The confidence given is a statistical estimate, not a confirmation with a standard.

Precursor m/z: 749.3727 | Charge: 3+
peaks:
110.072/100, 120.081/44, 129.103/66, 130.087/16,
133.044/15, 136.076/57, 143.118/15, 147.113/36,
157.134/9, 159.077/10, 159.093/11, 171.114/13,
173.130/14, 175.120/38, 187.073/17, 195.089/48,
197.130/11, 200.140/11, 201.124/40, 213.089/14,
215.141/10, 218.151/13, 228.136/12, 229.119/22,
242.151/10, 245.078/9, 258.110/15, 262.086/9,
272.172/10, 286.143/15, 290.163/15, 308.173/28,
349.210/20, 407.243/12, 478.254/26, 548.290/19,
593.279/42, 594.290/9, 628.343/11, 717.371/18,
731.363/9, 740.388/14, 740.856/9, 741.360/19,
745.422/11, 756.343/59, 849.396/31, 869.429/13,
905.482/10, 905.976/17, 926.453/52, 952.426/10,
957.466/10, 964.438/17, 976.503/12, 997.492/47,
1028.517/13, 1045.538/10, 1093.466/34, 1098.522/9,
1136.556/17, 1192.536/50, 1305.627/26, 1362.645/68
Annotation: 120.081 is immonium F | 129.103 is y1-H2O | 130.087 is y1-NH3 | 133.044 is immonium C(cam) | 136.076 is immonium Y | 147.113 is y1 | 242.151 is internal IAG | 349.210 is y3 | 478.254 is y4 | 593.279 is y5 | 745.422 is b6 | 756.343 is y6 | 869.429 is y7 | 926.453 is y8 | 976.503 is b9 | 997.492 is y9 | 1136.556 is b10
Leading candidate: IKDFLQGSSC(cam)IAGIYN(deam)ETTK, near certain
PTMs: carbamidomethylation on C10 and deamidation on N16
Molecular formula: C98H156N24O34S
Calculated mass: 2245.0936 Da
Precursor error: +1.2 ppm
Bonds covered: 11 of 19
From protein: Desmoplakin (DSP, P15924)
Organism: Homo sapiens
Observed mass: 2245.096 Da

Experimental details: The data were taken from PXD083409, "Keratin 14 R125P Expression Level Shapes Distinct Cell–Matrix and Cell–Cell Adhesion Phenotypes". Sample organism: Homo sapiens. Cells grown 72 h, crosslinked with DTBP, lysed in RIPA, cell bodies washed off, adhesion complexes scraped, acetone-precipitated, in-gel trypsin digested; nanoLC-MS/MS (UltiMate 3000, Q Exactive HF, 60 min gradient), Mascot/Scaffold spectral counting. Sample details: material: integrin adhesion complexes from keratinocytes; time: 72 h culture; extract: DTBP-crosslinked integrin adhesion complex isolation, in-gel trypsin digestion. The enzyme used for digestion was trypsin. Spectra from Q Exactive HF.